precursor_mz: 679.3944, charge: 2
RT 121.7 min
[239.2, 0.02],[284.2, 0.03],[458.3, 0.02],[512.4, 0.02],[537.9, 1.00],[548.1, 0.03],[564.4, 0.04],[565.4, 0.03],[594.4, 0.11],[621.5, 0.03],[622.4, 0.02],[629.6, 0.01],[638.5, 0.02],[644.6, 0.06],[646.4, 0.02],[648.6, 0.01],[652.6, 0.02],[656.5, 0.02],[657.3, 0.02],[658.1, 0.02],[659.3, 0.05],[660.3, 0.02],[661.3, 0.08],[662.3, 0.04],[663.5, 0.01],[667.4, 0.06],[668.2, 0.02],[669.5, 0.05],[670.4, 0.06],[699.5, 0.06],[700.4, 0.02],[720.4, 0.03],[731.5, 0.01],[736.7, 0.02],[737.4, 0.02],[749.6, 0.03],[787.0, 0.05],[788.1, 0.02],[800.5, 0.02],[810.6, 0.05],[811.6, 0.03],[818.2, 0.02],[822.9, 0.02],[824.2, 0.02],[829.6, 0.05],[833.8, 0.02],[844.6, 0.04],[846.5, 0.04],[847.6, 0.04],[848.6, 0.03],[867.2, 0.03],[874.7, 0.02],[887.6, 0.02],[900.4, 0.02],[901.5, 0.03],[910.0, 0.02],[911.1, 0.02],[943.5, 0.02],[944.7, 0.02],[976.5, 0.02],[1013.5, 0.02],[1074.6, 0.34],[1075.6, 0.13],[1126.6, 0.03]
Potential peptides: {"GLIPEQVYLLGR": 0.99}
Molecular formula: C63H104N16O17; Calculated mass: 1356.7765 Da; Residues whose order the peaks leave open: G1-L2, P4-Q6, G11-R12
What each peak is:
- 1074.6: y9
- 537.9: y9++
- 594.4: y10++
- 284.2: b3
- 638.5: b6
- 737.4: b7
- 900.4: b8
- 1126.6: b10
- 1075.6: y9 M+1

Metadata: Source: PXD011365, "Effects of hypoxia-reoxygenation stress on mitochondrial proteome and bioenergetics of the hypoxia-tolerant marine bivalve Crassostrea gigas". Sample origin: Magallana gigas. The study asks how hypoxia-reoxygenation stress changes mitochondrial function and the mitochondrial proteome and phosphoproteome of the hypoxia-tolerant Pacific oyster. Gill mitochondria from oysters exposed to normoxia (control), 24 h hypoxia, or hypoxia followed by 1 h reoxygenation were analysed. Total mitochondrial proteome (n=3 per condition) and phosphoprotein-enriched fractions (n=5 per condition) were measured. The proteins underwent trypsin digestion. The fragments were produced by CID. The fragment scans are low resolution (about ±0.5 m/z).